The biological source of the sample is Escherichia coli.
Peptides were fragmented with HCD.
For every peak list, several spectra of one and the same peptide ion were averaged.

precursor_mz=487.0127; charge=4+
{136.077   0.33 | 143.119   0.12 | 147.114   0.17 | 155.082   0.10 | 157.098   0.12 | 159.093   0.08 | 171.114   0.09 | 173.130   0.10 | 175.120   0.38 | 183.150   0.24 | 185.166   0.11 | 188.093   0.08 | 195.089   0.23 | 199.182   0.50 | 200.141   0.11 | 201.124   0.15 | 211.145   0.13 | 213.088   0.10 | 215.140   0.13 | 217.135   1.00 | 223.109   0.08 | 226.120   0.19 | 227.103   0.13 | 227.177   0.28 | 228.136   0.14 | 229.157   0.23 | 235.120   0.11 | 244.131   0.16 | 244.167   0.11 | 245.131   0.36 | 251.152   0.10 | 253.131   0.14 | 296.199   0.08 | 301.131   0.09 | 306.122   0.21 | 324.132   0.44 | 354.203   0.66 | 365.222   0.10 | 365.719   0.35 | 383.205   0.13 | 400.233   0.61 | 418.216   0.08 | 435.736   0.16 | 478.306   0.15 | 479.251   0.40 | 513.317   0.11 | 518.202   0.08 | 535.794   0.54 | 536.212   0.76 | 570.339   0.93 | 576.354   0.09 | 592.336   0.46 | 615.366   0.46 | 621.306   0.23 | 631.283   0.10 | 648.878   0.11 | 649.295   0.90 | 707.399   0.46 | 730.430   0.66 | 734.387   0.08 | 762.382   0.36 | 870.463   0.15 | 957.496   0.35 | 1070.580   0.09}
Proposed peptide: HGEPDLLLLSYHGIPQR (firm)
Modifications: none; Intensity explained: 68%; Source protein: Ferrochelatase (hemH, P23871); Organism: Escherichia coli; Order not fixed by the main ion series: H1-G2, P4-D5, P15-Q16
Annotation:
- 175.120: y1
- 400.233: y3
- 513.317: y4
- 570.339: y5
- 707.399: y6
- 354.203: y6++
- 870.463: y7
- 435.736: y7++
- 957.496: y8
- 479.251: y8++
- 1070.580: y9
- 535.794: y9++
- 592.336: y10++
- 648.878: y11++
- 195.089: b2
- 324.132: b3
- 536.212: b5
- 649.295: b6
- 762.382: b7
- 383.205: y3-NH3
- 306.122: b3-H2O
- 518.202: b5-H2O
- 631.283: b6-H2O
- 621.306: a6
- 734.387: a7
- 143.119: internal GI-CO
- 171.114: internal GI
- 173.130: internal LS-CO
- 183.150: internal IP-CO
- 199.182: internal LL-CO
- 201.124: internal LS
- 211.145: internal IP
- 213.088: internal PD
- 226.120: internal PQ
- 227.103: internal EP
- 227.177: internal LL
- 301.131: internal YH
- 136.077: immonium Y